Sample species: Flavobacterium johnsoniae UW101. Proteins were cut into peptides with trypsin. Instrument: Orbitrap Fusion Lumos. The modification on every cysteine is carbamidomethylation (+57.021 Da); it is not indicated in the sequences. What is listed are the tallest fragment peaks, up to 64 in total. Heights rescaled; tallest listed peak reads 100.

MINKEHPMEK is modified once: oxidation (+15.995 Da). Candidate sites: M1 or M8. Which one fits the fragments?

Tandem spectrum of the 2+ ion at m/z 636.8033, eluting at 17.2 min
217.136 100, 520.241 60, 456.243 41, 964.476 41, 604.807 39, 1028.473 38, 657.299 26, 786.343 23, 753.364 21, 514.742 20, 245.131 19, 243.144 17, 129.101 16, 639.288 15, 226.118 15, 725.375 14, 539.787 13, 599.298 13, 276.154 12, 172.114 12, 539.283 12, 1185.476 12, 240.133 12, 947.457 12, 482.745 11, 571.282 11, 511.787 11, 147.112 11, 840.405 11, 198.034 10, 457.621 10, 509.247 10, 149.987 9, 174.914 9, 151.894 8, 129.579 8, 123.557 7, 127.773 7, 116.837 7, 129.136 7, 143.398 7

The modification is placed on M8, which gives MINKEHPM[Oxidation]EK. Looking at y(4) at 520.241, y(5) at 657.299 and y(8) at 1028.473, the match is with M8, not with M1.

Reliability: confident
Matched peaks: 129.101 y(1)-H2O, 147.112 y(1), 217.136 a(2), 243.144 int. NK, 245.131 b(2), 276.154 y(2), 456.243 y(4)-CH4SO, 482.745 y(8)-CH4SO^2+, 509.247 int. NKEH, 514.742 y(8)^2+, 520.241 y(4), 539.283 y(9)-CH4SO^2+, 539.787 y(9)-CH4SO^2+ 13C, 571.282 y(9)^2+, 604.807 p-CH4SO^2+, 639.288 y(5)-H2O, 657.299 y(5), 725.375 a(6), 753.364 b(6), 786.343 y(6), 964.476 y(8)-CH4SO, 1028.473 y(8)